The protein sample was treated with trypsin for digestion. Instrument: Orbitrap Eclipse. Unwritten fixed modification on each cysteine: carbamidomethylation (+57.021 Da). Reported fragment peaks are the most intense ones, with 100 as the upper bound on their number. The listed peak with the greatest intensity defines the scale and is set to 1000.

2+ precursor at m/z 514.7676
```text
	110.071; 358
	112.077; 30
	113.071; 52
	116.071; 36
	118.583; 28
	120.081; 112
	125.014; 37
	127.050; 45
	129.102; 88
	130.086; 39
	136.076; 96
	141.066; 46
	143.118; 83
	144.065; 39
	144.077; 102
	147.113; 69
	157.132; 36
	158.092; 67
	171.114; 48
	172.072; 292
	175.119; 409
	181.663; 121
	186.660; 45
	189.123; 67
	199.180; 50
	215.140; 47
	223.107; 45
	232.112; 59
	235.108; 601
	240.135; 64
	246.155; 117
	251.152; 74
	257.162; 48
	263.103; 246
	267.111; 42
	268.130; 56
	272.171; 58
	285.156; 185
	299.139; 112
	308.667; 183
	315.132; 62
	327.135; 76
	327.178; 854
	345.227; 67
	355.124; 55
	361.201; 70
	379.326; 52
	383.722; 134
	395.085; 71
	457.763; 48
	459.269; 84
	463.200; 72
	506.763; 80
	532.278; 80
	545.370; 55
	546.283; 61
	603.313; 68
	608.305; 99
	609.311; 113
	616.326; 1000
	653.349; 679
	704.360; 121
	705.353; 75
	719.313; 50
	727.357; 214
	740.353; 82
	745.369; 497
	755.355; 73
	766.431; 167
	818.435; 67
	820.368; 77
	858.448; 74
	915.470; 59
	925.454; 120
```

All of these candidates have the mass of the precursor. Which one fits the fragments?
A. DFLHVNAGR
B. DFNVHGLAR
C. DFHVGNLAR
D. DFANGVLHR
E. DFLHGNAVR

Choice E (DFLHGNAVR).

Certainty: almost certain, 99%
Ions assigned: 175.12 is y1; 345.23 is y3; 459.27 is y4; 653.35 is y6; 327.18 is y6^2+; 766.43 is y7; 383.72 is y7^2+; 263.10 is b2; 755.36 is b7; 158.09 is y1-17; 257.16 is y2-17; 235.11 is a2; 727.36 is a7; 110.07 is Imm-H; 120.08 is Imm-F
Likely also present: NGIEPCIAR (2+), giving 172.07 is b2; 246.16 is y2; 285.16 is b3; 616.33 is y5; 745.37 is y6; 858.45 is y7; 915.47 is y8